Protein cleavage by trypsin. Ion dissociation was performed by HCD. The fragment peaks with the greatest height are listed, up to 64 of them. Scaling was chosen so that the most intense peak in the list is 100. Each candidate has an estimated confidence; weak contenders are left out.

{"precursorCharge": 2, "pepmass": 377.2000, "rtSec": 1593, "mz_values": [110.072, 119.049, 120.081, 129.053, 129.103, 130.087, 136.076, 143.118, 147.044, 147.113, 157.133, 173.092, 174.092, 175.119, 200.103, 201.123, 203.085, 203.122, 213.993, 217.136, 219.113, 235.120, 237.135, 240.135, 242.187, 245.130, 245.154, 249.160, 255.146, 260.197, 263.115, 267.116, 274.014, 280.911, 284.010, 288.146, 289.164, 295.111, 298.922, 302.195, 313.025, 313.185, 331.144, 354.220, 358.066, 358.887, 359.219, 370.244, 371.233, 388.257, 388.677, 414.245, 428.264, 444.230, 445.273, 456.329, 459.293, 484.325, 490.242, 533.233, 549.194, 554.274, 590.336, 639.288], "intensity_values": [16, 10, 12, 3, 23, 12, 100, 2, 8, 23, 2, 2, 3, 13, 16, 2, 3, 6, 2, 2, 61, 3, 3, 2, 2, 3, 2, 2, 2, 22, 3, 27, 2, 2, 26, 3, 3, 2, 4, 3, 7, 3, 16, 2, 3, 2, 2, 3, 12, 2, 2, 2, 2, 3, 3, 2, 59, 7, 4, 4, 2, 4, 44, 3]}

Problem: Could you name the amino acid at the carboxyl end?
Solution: Lysine, K.

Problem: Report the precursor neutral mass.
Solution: A neutral mass of 752.385 Da follows from (m/z − 1.00728) × 2.

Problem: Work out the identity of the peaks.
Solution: 129.10: y1-H2O, 130.09: y1-NH3, 136.08: imm Y, 147.11: y1, 200.10: internal AQ, 203.09: internal MA, 242.19: y2-H2O, 260.20: y2, 267.12: a2, 295.11: b2, 313.19: internal AQL, 331.14: internal MAQ, 370.24: y3-H2O, 371.23: y3-NH3, 388.26: y3, 444.23: internal MAQL, 459.29: y4, 590.34: y5

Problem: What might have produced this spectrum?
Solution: YMAQLK
Confidence: probable

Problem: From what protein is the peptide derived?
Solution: 26S proteasome non-ATPase regulatory subunit 8 (PSMD8, P48556), residues 167 to 172.